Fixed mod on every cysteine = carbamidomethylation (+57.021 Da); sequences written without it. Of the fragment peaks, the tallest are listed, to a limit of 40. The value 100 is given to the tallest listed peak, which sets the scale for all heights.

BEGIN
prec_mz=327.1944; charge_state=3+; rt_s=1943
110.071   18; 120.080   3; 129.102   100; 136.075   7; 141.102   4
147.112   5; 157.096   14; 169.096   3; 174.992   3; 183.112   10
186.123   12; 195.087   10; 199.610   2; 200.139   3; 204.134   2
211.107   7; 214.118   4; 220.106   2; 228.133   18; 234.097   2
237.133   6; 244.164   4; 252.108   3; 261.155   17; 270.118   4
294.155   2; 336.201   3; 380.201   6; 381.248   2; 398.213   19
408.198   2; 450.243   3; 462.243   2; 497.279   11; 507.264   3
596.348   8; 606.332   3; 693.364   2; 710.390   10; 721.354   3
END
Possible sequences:
- GVLNVVHGGK	0.99
Modified residues: none; Calculated mass: 978.5611 Da; Precursor error: +0.3 ppm; Matched intensity: 81%; Bond coverage: 8 of 9; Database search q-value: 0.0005; Neutral mass: 978.561 Da; Stretches of unproven order: G1-V2
Fragment matches: 110.071 [H immonium], 129.102 [a2], 147.112 [y1], 157.096 [b2], 186.123 [y2-H2O], 195.087 [HG internal], 199.610 [y4²⁺], 200.139 [LN-CO internal], 204.134 [y2], 214.118 [NV internal], 228.133 [LN internal], 237.133 [VH internal], 252.108 [HGG internal], 261.155 [y3], 294.155 [VHG internal], 336.201 [VVH internal], 380.201 [y4-H2O], 398.213 [y4], 450.243 [NVVH internal], 497.279 [y5], 596.348 [y6], 693.364 [y7-NH3], 710.390 [y7]

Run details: Digestion: trypsin. Fragment spectra were generated by HCD and measured on Q Exactive.